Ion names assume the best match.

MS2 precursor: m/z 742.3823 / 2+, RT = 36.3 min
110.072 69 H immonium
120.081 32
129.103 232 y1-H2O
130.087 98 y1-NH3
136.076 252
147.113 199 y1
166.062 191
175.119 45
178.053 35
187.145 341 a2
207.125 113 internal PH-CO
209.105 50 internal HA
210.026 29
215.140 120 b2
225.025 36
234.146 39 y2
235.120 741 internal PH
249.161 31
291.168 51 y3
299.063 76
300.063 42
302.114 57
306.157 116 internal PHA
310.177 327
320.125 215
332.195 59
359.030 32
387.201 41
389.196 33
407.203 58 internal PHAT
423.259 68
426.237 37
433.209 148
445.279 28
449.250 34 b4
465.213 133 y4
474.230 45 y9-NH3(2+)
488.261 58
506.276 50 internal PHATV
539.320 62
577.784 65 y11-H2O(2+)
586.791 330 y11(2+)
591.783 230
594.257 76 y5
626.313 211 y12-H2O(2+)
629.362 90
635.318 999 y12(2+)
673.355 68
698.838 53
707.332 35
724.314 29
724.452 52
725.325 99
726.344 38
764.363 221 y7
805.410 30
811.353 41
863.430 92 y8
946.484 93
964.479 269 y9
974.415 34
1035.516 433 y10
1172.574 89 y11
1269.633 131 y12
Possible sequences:
* TIPHATVGIEC[Propionamide]GSK | 0.90
Modifications: propionamide on C11 | Chemical formula: C63H106N18O21S | Calculated monoisotopic mass: 1482.7501 Da | Share of listed intensity explained: 66% | Backbone bonds with an ion: 11 of 13 | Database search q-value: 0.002 | Protein: Small ribosomal subunit protein uS5c (rps5, D1J736) | Location: 80-93 | Species: Ectocarpus siliculosus | Observed mass: 1482.750 Da | Order not fixed by the main ion series: T1-I2, G8-I9

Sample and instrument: The material is from Ectocarpus siliculosus. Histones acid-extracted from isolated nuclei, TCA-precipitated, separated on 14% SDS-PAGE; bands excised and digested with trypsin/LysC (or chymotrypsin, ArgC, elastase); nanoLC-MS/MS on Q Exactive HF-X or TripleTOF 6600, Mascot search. Recorded for this sample: strain: Ec32; material: histones from isolated nuclei; extract: acid-extracted histones, SDS-PAGE gel band, protease digest. Peptides were generated by digestion with trypsin. Instrument: Q Exactive HF-X (fragmentation by HCD).